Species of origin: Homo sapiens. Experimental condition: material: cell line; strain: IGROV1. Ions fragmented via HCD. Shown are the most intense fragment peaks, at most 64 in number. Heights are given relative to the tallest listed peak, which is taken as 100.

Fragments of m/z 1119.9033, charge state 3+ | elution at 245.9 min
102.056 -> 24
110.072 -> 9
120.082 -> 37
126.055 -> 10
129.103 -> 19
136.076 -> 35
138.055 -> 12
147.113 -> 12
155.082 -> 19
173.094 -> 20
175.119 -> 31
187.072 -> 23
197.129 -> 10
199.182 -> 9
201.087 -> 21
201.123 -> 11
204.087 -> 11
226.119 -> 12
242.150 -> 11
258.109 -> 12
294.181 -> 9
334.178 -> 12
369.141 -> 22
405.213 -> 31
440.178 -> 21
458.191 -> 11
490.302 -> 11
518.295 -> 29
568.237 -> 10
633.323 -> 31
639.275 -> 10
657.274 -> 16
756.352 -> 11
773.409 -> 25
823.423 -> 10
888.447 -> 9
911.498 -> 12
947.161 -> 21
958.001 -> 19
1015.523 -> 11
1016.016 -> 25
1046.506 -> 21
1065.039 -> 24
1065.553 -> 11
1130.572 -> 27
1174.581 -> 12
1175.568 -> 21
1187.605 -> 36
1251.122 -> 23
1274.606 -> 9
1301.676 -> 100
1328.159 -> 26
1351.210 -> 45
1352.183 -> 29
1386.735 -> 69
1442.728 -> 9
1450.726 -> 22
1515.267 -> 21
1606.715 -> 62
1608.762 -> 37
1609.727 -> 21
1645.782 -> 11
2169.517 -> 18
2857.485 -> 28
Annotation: 175.119 = y1; 773.409 = y6; 888.447 = y7; 1046.506 = y9; 1174.581 = y10; 823.423 = y14^2; 958.001 = y16^2; 1015.523 = y17^2; 1065.039 = y18^2; 1130.572 = y19^2; 1251.122 = y21^2; 1301.676 = y22^2; 1351.210 = y23^2; 1386.735 = y24^2; 1450.726 = y25^2; 201.087 = b2; 458.191 = b5; 657.274 = b7; 756.352 = b8; 369.141 = b4-H2O; 440.178 = b5-H2O; 568.237 = b6-H2O; 639.275 = b7-H2O; 102.056 = a1; 173.094 = a2; 187.072 = int(EG); 201.123 = int(VT); 226.119 = int(PQ); 242.150 = int(QL); 258.109 = int(QE); 120.082 = imm. F; 1016.016 = y17^2 13C
Matches:
  EAEGAQAVTQLMVDRLPQFVQSADLEVQER [secure, 98%]
Theoretical neutral mass: 3356.6671 Da
Mass error: +6.3 ppm
Taxon: Homo sapiens
Neutral mass: 3356.688 Da